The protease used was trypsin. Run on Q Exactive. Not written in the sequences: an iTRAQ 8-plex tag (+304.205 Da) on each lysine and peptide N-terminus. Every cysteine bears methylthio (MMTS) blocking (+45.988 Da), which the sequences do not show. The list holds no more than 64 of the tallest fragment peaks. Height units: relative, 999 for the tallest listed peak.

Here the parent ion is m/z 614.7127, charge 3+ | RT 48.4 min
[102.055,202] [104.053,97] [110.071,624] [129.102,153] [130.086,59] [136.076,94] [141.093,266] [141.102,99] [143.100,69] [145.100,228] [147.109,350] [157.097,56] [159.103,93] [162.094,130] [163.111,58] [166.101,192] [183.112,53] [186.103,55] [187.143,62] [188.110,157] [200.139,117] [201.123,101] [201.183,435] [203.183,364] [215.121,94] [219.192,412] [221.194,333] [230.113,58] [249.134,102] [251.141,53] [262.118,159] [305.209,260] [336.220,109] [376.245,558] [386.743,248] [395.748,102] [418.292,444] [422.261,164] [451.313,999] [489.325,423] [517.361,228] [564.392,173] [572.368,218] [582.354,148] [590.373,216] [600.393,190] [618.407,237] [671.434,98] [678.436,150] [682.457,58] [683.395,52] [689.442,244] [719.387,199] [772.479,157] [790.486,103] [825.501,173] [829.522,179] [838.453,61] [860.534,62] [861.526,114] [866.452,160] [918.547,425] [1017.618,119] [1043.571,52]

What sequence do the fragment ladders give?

The precursor is at m/z 614.7127, its charge is 3+, and its neutral mass is 1841.116 Da.

The y series goes from the C-terminus, and its starting value is water plus a proton (19.018):
y1 451.313: +432.295 = K(+304.21)
y2 564.392: +113.079 = L/I
y3 678.436: +114.044 = N
y4 825.501: +147.065 = F
Intact peptide (MH+) less the final y ion: 1016.62 = residues left unassigned

b series (read from the N-terminus; start 1.007, a proton):
b1 376.245: +375.238 = A with the terminal +304.21
b2 489.325: +113.080 = L/I
b3 590.373: +101.048 = T
b4 689.442: +99.069 = V
b5 790.486: +101.044 = T
b6 861.526: +71.040 = A
b7 918.547: +57.021 = G
b8 1017.618: +99.071 = V

With a calculated mass of 1841.124 Da, AITVTAGVFNIK is the matched peptide. Caveat: nothing in these steps tells L from I.

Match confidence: very high, 99%
Marked peaks:
- 305.21: intact tag
- 376.25: b1
- 451.31: y1
- 489.33: b2
- 564.39: y2
- 572.37: b3-H2O
- 590.37: b3
- 671.43: b4-H2O
- 678.44: y3
- 689.44: b4
- 772.48: b5-H2O
- 790.49: b5
- 825.50: y4
- 861.53: b6
- 918.55: b7
- 1017.62: b8